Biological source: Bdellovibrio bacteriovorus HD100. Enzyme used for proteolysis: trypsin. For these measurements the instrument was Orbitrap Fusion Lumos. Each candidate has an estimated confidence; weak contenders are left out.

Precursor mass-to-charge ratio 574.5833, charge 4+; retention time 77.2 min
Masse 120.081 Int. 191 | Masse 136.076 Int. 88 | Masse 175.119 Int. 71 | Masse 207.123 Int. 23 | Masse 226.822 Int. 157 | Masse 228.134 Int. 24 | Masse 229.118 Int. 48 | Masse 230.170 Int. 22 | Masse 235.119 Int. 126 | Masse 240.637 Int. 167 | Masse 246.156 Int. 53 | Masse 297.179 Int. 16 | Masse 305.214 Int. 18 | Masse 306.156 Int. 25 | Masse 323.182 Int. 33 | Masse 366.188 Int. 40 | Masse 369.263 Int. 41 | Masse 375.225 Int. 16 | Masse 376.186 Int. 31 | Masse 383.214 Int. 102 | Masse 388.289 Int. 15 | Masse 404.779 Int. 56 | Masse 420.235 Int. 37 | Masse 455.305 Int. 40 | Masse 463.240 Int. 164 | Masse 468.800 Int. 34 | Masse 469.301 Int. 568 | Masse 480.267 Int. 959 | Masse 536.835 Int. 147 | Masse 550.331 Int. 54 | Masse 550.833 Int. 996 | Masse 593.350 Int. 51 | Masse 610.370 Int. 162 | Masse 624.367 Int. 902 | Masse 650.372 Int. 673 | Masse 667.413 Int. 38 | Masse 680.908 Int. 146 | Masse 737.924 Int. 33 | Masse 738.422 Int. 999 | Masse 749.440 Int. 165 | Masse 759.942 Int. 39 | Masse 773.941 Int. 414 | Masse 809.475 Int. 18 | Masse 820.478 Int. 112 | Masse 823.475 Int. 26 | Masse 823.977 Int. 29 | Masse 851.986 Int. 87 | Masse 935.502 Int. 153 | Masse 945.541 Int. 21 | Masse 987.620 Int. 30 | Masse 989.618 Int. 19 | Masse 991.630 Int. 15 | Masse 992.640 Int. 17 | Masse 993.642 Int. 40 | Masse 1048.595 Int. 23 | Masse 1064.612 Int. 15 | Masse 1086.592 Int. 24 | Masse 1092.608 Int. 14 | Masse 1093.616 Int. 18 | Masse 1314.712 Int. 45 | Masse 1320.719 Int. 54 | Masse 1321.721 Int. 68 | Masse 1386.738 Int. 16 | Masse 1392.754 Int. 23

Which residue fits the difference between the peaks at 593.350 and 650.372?
Here the gap is 57.022, a match for glycine (G) with its residue mass of 57.021.

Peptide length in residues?
Residue count: 15.

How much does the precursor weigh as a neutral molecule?
In daltons, 2294.304, from (m/z − 1.00728) × 4.

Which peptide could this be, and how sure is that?
(+304.21)-K(+304.21)AEYFLDAVGIPHAR, 99%

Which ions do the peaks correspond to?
{"738.422": "b7++", "550.833": "b4++", "480.267": "y4+", "624.367": "b5++", "650.372": "y6+", "469.301": "b3++", "773.941": "b8++", "120.081": "imm F", "240.637": "y4++", "749.440": "y7+", "463.240": "y4-NH3+", "935.502": "y9+", "680.908": "b6++", "235.119": "int PH", "820.478": "y8+", "383.214": "y3+", "136.076": "imm Y", "851.986": "b10++", "175.119": "y1+", "404.779": "b2++", "246.156": "y2+", "593.350": "y5+", "229.118": "int LD", "369.263": "b1++", "366.188": "y3-NH3+", "376.186": "int FLD", "823.977": "b9++ iso1", "823.475": "b9++", "306.156": "int PHA", "228.134": "int AVG", "1048.595": "y10+", "207.123": "int PH-CO", "305.214": "intact tag", "297.179": "y5++", "375.225": "y7++"}

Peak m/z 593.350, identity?
The m/z 593.350 peak is y5+, meaning the last 5 residues (IPHAR), charge 1+.

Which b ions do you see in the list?
b1, b2, b3, b4, b5, b6, b7, b8, b9 and b10.